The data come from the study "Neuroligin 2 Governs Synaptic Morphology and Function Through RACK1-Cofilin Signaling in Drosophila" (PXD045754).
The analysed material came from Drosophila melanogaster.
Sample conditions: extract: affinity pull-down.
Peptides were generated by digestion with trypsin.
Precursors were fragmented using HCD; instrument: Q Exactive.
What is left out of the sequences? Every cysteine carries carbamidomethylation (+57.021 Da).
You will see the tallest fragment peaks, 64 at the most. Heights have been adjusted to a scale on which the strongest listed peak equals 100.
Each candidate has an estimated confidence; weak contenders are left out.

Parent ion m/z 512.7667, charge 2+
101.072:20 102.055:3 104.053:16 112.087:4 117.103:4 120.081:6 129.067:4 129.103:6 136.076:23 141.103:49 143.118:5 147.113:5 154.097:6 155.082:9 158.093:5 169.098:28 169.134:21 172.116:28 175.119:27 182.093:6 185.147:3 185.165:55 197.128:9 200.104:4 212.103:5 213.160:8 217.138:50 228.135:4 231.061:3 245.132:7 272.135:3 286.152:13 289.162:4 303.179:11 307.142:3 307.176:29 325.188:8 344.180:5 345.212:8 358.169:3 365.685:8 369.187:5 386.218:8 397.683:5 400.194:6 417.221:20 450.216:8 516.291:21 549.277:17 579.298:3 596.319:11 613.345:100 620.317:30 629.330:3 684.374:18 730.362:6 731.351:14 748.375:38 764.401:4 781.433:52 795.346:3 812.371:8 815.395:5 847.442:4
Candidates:
#1 LVQAYM[+15.9949]QR - 0.98
Modified residues: oxidation on M6
Chemical formula: C44H73N13O13S
Calculated monoisotopic mass: 1023.5172 Da
Mass error: +1.7 ppm
Bond coverage: 5 of 7
Source protein: Vitellogenin-1 (Yp1, P02843)
Observed mass: 1023.519 Da
Fragment annotation: imm Q = 101.072 | imm M = 104.053 | imm R-NH3 = 112.087 | imm Y = 136.076 | y1-NH3 = 158.093 | y1 = 175.119 | a2 = 185.165 | b2 = 213.160 | y2-NH3 = 286.152 | y2 = 303.179 | y4 2+ = 307.142 | y3-CH4SO = 386.218 | y3 = 450.216 | y4-CH4SO = 549.277 | y5-CH4SO = 620.317 | y6-CH4SO = 748.375 | y6-NH3 = 795.346 | y6 = 812.371 | y7-CH4SO = 847.442
Likely interfering peptide: MLPAPVQNR, charge 2, m/z 513.28; its peaks: b2 = 245.132 | y2 = 289.162 | y3 = 417.221 | y4 = 516.291 | y5 = 613.345 | y7 = 781.433